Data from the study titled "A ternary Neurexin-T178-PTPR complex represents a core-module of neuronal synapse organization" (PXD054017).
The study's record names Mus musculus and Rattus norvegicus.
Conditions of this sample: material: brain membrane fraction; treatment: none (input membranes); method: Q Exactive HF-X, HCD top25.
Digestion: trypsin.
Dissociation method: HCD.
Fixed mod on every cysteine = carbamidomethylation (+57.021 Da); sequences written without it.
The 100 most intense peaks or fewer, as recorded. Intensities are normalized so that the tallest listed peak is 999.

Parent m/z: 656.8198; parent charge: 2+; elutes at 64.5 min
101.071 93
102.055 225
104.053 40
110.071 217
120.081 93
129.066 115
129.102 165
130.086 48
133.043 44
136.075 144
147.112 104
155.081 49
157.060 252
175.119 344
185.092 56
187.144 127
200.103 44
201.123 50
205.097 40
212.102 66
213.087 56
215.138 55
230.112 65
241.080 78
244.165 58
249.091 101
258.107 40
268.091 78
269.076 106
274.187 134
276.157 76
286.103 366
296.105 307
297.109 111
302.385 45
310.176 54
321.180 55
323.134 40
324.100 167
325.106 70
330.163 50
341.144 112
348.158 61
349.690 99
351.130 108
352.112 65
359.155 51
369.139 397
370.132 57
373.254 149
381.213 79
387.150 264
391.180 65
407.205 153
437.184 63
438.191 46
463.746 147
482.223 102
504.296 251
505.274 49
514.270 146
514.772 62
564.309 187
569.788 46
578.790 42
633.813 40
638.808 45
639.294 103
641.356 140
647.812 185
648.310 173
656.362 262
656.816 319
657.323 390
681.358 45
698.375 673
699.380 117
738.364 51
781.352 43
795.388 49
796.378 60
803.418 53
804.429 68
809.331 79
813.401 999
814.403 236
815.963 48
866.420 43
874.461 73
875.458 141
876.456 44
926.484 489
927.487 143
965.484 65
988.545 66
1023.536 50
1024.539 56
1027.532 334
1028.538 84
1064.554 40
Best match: [+27.9949]-QETLDGHMVVR
Assignment confidence: 0.90
Modifications: formylation on the N-terminus
Elemental formula: C54H89N17O19S
Theoretical neutral mass: 1311.6241 Da
Mass error: +0.7 ppm
Matched intensity: 66%
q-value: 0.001
Order not shown by the fragments: none
Fragment assignments: immonium Q = 101.07 | immonium E = 102.06 | immonium M = 104.05 | immonium H = 110.07 | a1 = 129.07 | b1 = 157.06 | y1 = 175.12 | int TL-CO = 187.14 | int TL = 215.14 | a2 = 258.11 | b2-H2O = 268.09 | b2-NH3 = 269.08 | y2 = 274.19 | b2 = 286.10 | y5 2+ = 321.18 | int TLD = 330.16 | y6 2+ = 349.69 | a3 = 359.16 | b3-H2O = 369.14 | y3 = 373.25 | b3 = 387.15 | y7 2+ = 407.21 | y8 2+ = 463.75 | b4-H2O = 482.22 | y4 = 504.30 | y9 2+ = 514.27 | y9 2+ M+1 = 514.77 | y10-H2O 2+ = 569.79 | y10 2+ = 578.79 | y5 = 641.36 | precursor-H2O 2+ = 647.81 | precursor-H2O 2+ M+1 = 648.31 | precursor 2+ = 656.82 | precursor 2+ M+1 = 657.32 | y6 = 698.38 | y6 M+1 = 699.38 | y7-H2O = 795.39 | y7-NH3 = 796.38 | y7 = 813.40 | y7 M+1 = 814.40 | y8 = 926.48 | y8 M+1 = 927.49 | y9 = 1027.53 | y9 M+1 = 1028.54